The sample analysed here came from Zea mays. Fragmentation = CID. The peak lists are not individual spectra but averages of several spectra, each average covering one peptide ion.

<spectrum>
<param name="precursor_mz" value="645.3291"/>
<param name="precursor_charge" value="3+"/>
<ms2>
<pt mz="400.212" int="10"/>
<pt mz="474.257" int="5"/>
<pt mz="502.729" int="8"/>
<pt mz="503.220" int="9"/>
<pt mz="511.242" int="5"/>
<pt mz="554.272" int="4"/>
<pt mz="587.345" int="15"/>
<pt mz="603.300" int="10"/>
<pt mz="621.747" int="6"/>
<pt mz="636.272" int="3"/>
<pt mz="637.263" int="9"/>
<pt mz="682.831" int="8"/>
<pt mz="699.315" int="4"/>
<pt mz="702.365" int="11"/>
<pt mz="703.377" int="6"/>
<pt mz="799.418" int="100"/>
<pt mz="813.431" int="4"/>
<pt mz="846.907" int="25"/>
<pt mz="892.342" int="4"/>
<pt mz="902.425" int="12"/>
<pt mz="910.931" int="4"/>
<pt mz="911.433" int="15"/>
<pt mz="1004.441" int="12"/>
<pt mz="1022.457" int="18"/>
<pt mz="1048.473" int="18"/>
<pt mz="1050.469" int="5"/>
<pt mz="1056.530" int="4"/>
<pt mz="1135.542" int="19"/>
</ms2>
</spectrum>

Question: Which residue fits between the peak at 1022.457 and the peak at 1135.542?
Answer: Observed 113.085, residue mass 113.084, matched to leucine or isoleucine (L/I).

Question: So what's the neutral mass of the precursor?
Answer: 1932.965 Da, found by subtracting 1.00728 from the m/z and multiplying the difference by 3.

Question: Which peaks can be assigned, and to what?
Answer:
  400.212 y7(2+)
  474.257 y4
  502.729 b10-18(2+)
  503.220 b10-17(2+)
  587.345 y5
  682.831 y13(2+)
  702.365 y6
  703.377 y6 isotope
  799.418 y7
  846.907 y16(2+)
  902.425 y17-17(2+)
  910.931 y17(2+)
  1004.441 b10-18
  1022.457 b10
  1056.530 y10
  1135.542 b11

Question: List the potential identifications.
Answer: LQDVNHGNGSLPDIEGIR
Match probability: 0.99
Other possibilities: none found

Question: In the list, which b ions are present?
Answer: b10 and b11.

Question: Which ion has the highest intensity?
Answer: The m/z 799.418 peak is y7, meaning the last 7 residues (PDIEGIR), charge 1+.

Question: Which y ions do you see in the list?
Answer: y4, y5, y6, y7, y10, y13, y16 and y17.

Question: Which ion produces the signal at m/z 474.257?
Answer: Identity of m/z 474.257: y4 - the last 4 residues (EGIR), charge 1+.